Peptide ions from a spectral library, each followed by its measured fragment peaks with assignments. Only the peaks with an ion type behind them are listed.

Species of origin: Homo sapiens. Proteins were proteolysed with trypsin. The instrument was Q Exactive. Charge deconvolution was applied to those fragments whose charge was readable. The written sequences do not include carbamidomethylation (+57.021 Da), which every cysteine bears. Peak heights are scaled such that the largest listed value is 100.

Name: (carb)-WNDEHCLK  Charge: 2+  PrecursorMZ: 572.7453
102.055 ... 6 (E immonium); 110.071 ... 31 (H immonium); 129.102 ... 36 (y1-H2O); 130.086 ... 24 (y1-NH3); 133.043 ... 6 (C(cam) immonium)
147.112 ... 28 (y1); 159.091 ... 100 (W immonium); 202.097 ... 24 (a1); 230.093 ... 9 (b1); 249.097 ... 4 (int EH-H2O)
260.196 ... 5 (y2); 267.108 ... 2 (int EH); 298.096 ... 9 (int HC); 327.107 ... 2 (b2-NH3); 382.135 ... 2 (int DEH)
409.126 ... 2 (int EHC-H2O); 420.227 ... 27 (y3); 427.139 ... 2 (int EHC); 458.206 ... 2 (y7^2+); 496.178 ... 8 (int NDEH)
542.166 ... 4 (int DEHC); 557.285 ... 20 (y4); 564.232 ... 5 (parent-NH3^2+); 668.314 ... 6 (y5-H2O); 686.326 ... 17 (y5)
708.236 ... 2 (b5-NH3); 801.351 ... 26 (y6); 897.380 ... 2 (y7-H2O); 898.370 ... 12 (y7-NH3); 915.397 ... 46 (y7)
Posterior probability: 85%